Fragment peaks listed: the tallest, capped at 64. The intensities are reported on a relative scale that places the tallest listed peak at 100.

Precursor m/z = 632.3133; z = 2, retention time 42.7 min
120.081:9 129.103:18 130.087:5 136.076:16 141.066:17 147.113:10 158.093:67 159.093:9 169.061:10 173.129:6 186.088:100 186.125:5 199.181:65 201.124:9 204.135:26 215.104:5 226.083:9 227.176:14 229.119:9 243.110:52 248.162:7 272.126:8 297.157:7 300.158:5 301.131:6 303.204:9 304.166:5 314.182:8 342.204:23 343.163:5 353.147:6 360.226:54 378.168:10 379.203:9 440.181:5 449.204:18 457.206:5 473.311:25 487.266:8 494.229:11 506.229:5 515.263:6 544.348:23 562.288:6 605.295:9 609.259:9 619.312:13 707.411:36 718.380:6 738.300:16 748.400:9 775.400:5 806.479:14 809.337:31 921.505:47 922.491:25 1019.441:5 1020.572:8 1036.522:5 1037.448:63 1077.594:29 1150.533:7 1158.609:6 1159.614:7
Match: LIN(+0.98)LAEDDMTK [almost certain]
Chemical formula: C53H90N12O21S
Theoretical neutral mass: 1262.6064 Da
Precursor error: +4.5 ppm
Intensity explained: 28%
Precursor neutral mass: 1262.612 Da
Annotated peaks: 199.181 -> a2 | 1037.448 -> y9 | 809.337 -> y7 | 342.204 -> b3 | 129.103 -> y1-H2O | 738.300 -> y6 | 227.176 -> b2 | 494.229 -> y4 | 147.113 -> y1 | 379.203 -> y3 | 609.259 -> y5 | 1150.533 -> y10 | 248.162 -> y2 | 300.158 -> N(+0.98)LA internal | 1019.441 -> y9-H2O | 130.087 -> y1-NH3

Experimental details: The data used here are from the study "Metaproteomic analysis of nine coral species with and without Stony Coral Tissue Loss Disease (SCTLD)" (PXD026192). Recorded for this sample: organism: Colpophyllia natans; material: coral nubbin (tissue with skeleton). Protease: trypsin. For these measurements the instrument was Orbitrap Fusion Lumos.